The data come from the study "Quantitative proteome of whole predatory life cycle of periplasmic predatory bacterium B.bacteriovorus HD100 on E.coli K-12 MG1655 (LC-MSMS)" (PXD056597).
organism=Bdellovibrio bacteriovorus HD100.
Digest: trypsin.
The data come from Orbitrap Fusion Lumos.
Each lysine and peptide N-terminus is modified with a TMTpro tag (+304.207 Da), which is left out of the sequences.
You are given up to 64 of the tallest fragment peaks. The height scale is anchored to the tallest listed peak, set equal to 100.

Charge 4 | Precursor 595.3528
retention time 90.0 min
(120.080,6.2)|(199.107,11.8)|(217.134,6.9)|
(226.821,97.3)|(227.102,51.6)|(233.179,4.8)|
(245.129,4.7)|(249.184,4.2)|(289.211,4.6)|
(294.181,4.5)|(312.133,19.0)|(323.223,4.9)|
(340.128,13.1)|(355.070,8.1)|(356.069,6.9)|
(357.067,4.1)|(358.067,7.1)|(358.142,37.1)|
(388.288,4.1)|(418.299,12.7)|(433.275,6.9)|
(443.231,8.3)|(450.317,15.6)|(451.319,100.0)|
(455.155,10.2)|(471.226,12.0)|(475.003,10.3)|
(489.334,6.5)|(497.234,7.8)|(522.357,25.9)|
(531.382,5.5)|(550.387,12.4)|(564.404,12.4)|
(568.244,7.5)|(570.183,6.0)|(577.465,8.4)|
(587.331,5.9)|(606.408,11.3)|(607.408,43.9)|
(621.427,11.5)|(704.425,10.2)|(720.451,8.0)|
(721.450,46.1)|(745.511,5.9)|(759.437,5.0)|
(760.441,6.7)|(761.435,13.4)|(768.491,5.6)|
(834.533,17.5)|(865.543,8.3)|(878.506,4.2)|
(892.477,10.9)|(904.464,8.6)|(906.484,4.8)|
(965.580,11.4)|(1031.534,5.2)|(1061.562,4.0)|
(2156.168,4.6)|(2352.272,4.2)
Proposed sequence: IANGEDVGLLAGVPFGIK (0.90)
Molecular formula: C97[13C]14H182N22[15N]4O30 | Calculated mass: 2377.3866 Da | Explained intensity: 22% | Protein match: Glutamyl-tRNA(Gln) amidotransferase subunit A (gatA, Q6MRL7) | Residues: 61-78 | Species: Bdellovibrio bacteriovorus | Precursor neutral mass: 2377.382 Da
Peaks accounted for:
immonium F 120.080
b1 418.299
y5++ 433.275
y1 451.319
b2 489.334
y2 564.404
y3 621.427
y4 768.491
y5 865.543
b6 904.464